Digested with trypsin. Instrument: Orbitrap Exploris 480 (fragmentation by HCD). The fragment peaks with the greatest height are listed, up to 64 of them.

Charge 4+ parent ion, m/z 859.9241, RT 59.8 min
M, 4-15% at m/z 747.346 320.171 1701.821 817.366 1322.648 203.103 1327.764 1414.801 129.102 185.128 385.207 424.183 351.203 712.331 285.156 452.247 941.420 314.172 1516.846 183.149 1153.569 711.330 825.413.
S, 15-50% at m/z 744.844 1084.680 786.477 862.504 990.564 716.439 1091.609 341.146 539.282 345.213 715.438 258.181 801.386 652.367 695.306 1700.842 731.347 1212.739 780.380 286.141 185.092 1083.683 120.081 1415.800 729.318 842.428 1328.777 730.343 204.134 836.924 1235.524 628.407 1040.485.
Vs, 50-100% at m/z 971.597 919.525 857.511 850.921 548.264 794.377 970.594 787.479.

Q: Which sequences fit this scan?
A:
1. RYPMPGDKADEEVVIPAGDTGM[Oxidation]TAGPILSTFGK, probability 99%

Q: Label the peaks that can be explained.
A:
120.081  Imm-F
129.102  y1-H2O
204.134  y2
320.171  b2
341.146  int. PAGD
351.203  y3
452.247  y4
539.282  y5
548.264  b4
652.367  y6
695.306  b12^2
744.844  b13^2
794.377  b14^2
817.366  b7
850.921  b15^2
862.504  y8
919.525  y9
990.564  y10
1091.609  y11
1700.842  b15

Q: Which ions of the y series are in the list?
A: y2, y3, y4, y5, y6, y8, y9, y10 and y11.

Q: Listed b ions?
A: b2, b4, b7, b12, b13, b14 and b15.

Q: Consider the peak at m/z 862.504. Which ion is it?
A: The peak at m/z 862.504 comes from y8, that is, the last 8 residues (PILSTFGK), charge 1+.

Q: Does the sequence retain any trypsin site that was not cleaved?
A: Cleavage did not occur after R1 and K8; the total is 2.